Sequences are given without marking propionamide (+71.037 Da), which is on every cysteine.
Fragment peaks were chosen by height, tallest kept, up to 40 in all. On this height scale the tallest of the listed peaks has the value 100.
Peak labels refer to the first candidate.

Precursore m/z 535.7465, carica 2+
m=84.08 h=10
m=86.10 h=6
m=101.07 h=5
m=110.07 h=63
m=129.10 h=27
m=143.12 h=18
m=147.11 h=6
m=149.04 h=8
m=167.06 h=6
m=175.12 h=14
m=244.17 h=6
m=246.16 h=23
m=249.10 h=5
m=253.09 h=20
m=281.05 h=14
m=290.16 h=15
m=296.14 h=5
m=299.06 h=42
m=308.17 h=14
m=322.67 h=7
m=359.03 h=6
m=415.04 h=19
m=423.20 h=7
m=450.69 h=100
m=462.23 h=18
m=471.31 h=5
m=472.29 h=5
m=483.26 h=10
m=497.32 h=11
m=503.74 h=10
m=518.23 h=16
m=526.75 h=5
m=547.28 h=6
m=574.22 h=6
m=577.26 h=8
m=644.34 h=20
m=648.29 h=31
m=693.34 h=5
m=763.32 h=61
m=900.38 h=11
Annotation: y1+ = 175.12 | y2+ = 246.16 | y4+ = 462.23 | y5+ = 577.26 | y6+ = 648.29 | y7+ = 763.32 | y8+ = 900.38 | y8++ = 450.69 | b3+ = 308.17 | b4+ = 423.20 | b3-H2O+ = 290.16 | a2+ = 143.12 | int(HD) = 253.09 | imm. L/I = 86.10 | imm. H = 110.07
Possible identities:
  GIHDADSEAR	0.99
Calculated mass: 1069.4789 Da | Error: -0.4 ppm | Explained intensity: 61% | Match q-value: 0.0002 | Protein match: CLIP-associating protein 1 (CLASP1, Q7Z460) | Position in protein: 494-503 | Species: Homo sapiens | Neutral mass: 1069.478 Da | Residues whose order the peaks leave open: G1-I2, S7-E8

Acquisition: The biological source of the sample is Homo sapiens. Whole-cell lysates of DIPG cells immunoprecipitated with anti-Flag affinity gel, eluates run on SDS-PAGE, Coomassie-stained bands excised, in-gel digested and analysed by LC-MS/MS on a Q Exactive HF; database search against human UniProt at 1% FDR. Sample conditions: material: anti-Flag immunoprecipitate from whole-cell lysate; extract: Flag affinity pull-down, SDS-PAGE gel bands. The digest was prepared with trypsin. Spectra were recorded on Q Exactive HF using HCD fragmentation.